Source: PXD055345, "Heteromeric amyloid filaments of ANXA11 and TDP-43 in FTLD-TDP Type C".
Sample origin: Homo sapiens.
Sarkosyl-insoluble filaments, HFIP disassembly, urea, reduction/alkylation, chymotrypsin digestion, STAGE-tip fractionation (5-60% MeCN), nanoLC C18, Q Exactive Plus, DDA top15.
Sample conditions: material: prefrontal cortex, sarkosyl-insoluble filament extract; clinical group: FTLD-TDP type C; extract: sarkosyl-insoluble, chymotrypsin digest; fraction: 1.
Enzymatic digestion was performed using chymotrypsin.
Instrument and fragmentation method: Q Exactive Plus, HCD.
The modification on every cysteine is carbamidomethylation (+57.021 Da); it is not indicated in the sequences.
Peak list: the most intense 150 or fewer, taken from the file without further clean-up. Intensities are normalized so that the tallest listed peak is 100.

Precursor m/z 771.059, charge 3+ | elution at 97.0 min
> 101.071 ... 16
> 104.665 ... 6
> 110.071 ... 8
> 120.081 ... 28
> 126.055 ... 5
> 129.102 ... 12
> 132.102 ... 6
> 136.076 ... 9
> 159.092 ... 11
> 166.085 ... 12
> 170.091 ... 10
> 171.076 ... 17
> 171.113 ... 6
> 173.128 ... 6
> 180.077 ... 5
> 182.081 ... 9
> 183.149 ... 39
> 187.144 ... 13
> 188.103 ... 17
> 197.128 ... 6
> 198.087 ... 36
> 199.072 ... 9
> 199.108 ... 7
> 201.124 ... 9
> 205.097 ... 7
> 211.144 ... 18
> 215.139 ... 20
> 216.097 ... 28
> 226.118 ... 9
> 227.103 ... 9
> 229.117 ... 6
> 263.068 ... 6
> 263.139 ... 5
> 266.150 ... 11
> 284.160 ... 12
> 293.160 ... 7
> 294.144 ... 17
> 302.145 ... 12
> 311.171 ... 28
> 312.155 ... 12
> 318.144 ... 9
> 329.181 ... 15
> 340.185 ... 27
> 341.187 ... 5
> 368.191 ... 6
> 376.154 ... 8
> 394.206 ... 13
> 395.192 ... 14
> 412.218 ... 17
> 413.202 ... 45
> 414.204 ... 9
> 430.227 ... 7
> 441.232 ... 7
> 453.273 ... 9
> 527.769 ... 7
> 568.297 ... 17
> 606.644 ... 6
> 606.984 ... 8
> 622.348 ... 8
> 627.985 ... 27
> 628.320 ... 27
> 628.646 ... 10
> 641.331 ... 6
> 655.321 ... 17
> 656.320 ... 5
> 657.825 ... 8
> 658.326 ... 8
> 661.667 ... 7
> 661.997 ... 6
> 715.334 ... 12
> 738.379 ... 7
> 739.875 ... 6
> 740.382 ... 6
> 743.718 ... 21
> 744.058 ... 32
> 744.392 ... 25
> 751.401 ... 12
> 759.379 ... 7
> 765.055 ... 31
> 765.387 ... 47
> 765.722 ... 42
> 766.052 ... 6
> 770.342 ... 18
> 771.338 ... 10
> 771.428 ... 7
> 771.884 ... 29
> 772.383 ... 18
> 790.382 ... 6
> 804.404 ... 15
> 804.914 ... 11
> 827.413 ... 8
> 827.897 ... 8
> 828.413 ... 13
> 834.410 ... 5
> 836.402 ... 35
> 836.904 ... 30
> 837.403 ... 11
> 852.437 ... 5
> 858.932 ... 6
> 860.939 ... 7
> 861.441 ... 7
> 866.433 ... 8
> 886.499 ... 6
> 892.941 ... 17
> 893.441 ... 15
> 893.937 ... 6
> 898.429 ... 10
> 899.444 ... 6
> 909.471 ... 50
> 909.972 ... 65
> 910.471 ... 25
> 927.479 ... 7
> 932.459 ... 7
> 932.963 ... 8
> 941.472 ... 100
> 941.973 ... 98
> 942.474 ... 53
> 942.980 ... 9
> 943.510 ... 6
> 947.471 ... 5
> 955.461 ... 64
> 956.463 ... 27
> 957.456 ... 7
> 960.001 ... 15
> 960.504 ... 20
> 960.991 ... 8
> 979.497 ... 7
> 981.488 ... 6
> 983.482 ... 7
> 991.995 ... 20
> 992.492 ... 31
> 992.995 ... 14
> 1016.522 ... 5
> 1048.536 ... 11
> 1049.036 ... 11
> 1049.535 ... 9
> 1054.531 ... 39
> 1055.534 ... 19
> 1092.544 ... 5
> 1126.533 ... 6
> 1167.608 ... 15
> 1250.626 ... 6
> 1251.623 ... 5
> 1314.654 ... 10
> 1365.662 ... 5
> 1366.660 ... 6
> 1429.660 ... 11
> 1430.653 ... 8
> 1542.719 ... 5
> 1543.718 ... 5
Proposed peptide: QSITPIEIDM(ox)IVGKDREGFF - 99%
Modifications: oxidation on M10; Molecular formula: C103H163N25O33S; Bond coverage: 13 of 19; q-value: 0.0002; Protein's organism: Homo sapiens; Residues whose order the peaks leave open: Q1-S2, E7-I8, K14-D15, R16-F19
Labelled peaks: 101.071 [a1]; 120.081 [immonium F]; 166.085 [y1]; 171.113 [int TP-CO]; 173.128 [int SI-CO]; 183.149 [int PI-CO]; 187.144 [int IT-CO]; 188.103 [a2]; 197.128 [int IT-H2O]; 198.087 [b2-H2O]; 199.072 [b2-NH3]; 199.108 [int TP]; 201.124 [int SI]; 205.097 [int GF]; 211.144 [int PI]; 215.139 [int IT]; 216.097 [b2]; 229.117 [int ID]; 263.068 [int DM(ox)]; 311.171 [b3-H2O]; 312.155 [b3-NH3]; 329.181 [b3]; 340.185 [int PIE]; 341.187 [int PIE 13C]; 376.154 [int IDM(ox)]; 412.218 [b4-H2O]; 413.202 [b4-NH3]; 414.204 [b4-NH3 13C]; 430.227 [b4]; 441.232 [int TPIE]; 527.769 [y9++]; 568.297 [int PIEID]; 622.348 [b6-H2O]; 655.321 [y5]; 656.320 [y5 13C]; 657.825 [y11++]; 658.326 [y11++ 13C]; 661.667 [y17+++]; 661.997 [y17+++ 13C]; 715.334 [y12++]; 751.401 [b7-H2O]; 765.055 [parent-H2O+++]; 765.387 [parent-H2O+++ 13C]; 765.722 [parent-H2O+++ 13C2]; 766.052 [parent-H2O+++ 13C3]; 804.404 [y14-CH4SO++]; 827.897 [y14-NH3++]; 836.402 [y14++]; 836.904 [y14++ 13C]; 837.403 [y14++ 13C2]; 892.941 [y15++]; 893.441 [y15++ 13C]; 893.937 [y15++ 13C2]; 898.429 [y7]; 909.471 [y16-CH4SO++]; 909.972 [y16-CH4SO++ 13C]; 910.471 [y16-CH4SO++ 13C2]; 932.459 [y16-H2O++]; 932.963 [y16-H2O++ 13C]; 941.472 [y16++]; 941.973 [y16++ 13C]; 942.474 [y16++ 13C2]; 942.980 [y16++ 13C3]; 955.461 [y8]; 956.463 [y8 13C]; 960.001 [y17-CH4SO++]; 960.504 [y17-CH4SO++ 13C]; 979.497 [b9-H2O]; 983.482 [y17-NH3++]; 991.995 [y17++]; 992.492 [y17++ 13C]; 992.995 [y17++ 13C2]; 1048.536 [y18++]; 1049.036 [y18++ 13C]; 1049.535 [y18++ 13C2]; 1054.531 [y9]; 1055.534 [y9 13C]; 1126.533 [b10-H2O]; 1167.608 [y10]; 1314.654 [y11]; 1429.660 [y12]; 1430.653 [y12 13C]